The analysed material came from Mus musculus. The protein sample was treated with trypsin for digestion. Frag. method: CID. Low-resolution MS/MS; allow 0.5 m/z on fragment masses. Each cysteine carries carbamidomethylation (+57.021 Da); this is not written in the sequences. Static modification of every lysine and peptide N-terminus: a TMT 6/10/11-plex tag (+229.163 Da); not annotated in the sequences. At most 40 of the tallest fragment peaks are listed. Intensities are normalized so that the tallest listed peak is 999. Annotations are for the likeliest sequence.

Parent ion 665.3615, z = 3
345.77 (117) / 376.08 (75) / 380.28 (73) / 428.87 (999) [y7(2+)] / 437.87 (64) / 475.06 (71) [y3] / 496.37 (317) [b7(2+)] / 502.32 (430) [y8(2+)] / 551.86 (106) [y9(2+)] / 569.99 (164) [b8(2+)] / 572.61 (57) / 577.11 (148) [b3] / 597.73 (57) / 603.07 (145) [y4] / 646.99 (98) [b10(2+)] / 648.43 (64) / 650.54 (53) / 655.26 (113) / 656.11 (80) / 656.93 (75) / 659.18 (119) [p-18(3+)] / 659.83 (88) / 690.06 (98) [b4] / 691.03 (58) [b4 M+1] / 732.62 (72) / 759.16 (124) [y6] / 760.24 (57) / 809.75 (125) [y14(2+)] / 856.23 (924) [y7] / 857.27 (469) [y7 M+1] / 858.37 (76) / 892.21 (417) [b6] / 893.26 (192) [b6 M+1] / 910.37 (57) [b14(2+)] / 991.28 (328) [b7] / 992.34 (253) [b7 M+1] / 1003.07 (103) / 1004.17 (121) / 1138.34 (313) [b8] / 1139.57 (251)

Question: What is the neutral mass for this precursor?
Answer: 1993.063 Da, which is the difference m/z − 1.00728 multiplied by 3.

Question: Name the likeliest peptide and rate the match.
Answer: FSLLSDVFPGVQYHR [99%]